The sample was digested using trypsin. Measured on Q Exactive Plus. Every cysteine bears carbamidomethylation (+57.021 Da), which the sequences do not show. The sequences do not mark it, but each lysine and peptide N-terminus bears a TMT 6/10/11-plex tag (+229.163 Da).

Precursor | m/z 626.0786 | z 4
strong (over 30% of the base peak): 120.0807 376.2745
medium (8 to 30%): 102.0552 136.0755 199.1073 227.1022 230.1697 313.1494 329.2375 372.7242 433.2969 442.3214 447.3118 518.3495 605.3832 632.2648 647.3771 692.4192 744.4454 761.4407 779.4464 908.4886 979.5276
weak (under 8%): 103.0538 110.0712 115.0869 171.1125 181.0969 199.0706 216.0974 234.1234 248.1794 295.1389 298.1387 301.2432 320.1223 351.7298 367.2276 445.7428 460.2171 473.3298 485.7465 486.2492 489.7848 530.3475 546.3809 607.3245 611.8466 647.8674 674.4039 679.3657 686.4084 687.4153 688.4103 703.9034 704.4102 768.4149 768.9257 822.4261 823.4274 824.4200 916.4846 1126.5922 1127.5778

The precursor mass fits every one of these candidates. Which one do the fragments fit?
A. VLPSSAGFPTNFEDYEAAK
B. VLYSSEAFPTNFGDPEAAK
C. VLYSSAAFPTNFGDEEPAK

B, i.e. VLYSSEAFPTNFGDPEAAK. Totals of matched b and y ions: 5 for A, 14 for B and 7 for C.

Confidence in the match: firm, 99%
Peak labels:
immonium E	102.0552
immonium F	120.0807
immonium Y	136.0755
internal PT-CO	171.1125
internal PT-H2O	181.0969
internal PT	199.1073
internal TN	216.0974
internal PE	227.1022
cleaved tag	230.1697
internal PTN-H2O	295.1389
internal PEA	298.1387
a1+	301.2432
internal PTN	313.1494
internal FGD	320.1223
b1+	329.2375
y5++	372.7242
y1+	376.2745
b2+	442.3214
y2+	447.3118
internal FPTN	460.2171
y3+	518.3495
b3+	605.3832
internal PTNFGD	632.2648
b4-H2O+	674.4039
b4+	692.4192
y5+	744.4454
b5-H2O+	761.4407
b5+	779.4464
b6+	908.4886
y7+	916.4846
b7+	979.5276
b8+	1126.5922